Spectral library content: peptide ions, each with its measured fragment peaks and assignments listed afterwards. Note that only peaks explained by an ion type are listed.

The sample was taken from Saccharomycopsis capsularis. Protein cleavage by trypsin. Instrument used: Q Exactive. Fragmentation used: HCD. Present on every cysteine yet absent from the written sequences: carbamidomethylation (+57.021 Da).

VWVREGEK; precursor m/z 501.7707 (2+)
129.102 50 y1-H2O
130.086 52 y1-NH3
147.112 51 y1
159.091 25 immonium W
258.161 42 a2
286.154 25 b2
333.175 7 y3
443.723 13 y7-NH3^2
452.236 49 y7^2
618.316 18 y5
670.362 9 b5
699.369 19 y6-H2O
700.360 12 y6-NH3
717.387 100 y6
727.382 7 b6
856.423 32 b7
886.430 8 y7-NH3
903.464 56 y7
Certainty: very strong, 99%

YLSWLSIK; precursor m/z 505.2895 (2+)
129.102 9 y1-H2O
130.085 6 y1-NH3
136.075 100 immonium Y
147.112 10 y1
159.091 9 immonium W
173.128 2 internal-LS-CO
201.122 6 internal-LS
246.123 6 internal-SW-CO
249.158 44 a2
260.195 6 y2
272.174 3 internal-WL-CO
274.117 15 internal-SW
277.154 4 b2
300.169 2 internal-WL
347.228 12 y3
364.181 1 b3
369.190 3 internal-LSW-H2O
387.201 6 internal-LSW
460.312 6 y4
474.232 3 internal-SWLS
646.384 3 y5
733.420 19 y6
846.504 4 y7
Certainty: very strong, 99%

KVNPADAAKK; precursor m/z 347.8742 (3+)
129.102 100 y1-H2O
130.086 28 y1-NH3
147.113 43 y1
209.144 5 y4^2
284.124 7 internal-PAD
324.202 7 b3-H2O
325.187 30 b3-NH3
342.212 42 b3
346.245 6 y3
417.280 12 y4
422.238 8 b4-NH3
439.267 12 b4
532.310 19 y5
Certainty: very strong, 99%